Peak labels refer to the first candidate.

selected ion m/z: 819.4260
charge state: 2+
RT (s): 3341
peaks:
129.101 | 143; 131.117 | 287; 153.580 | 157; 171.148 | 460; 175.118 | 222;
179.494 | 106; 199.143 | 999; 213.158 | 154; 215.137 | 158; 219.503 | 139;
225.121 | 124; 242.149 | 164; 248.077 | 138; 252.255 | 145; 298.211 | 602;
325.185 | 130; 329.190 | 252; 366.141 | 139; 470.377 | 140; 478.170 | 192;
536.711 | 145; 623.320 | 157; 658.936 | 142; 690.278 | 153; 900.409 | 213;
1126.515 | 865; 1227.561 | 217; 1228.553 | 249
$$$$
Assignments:
m/z 175.118: y1
m/z 623.320: y5
m/z 900.409: y7
m/z 1126.515: y9
m/z 1227.561: y10
m/z 199.143: b2
m/z 298.211: b3
m/z 171.148: a2
m/z 213.158: internal VI
m/z 215.137: internal IT
Assignment: VVVITPEYNP[Oxidation]TAYR (70%)

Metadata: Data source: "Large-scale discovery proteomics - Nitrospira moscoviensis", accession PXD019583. Sample organism: Nitrospira moscoviensis. Conditions of this sample: run type: fraction series; strain: M-1; genome: NZ_CP011801.1; material: cells; medium: NOB mineral salts medium with nitrite; setting: membrane bioreactor, steady state; extract: soluble protein fraction, high pH reversed-phase fractionated; fraction: high pH fraction 5. Protease used: trypsin. Spectra from Q Exactive.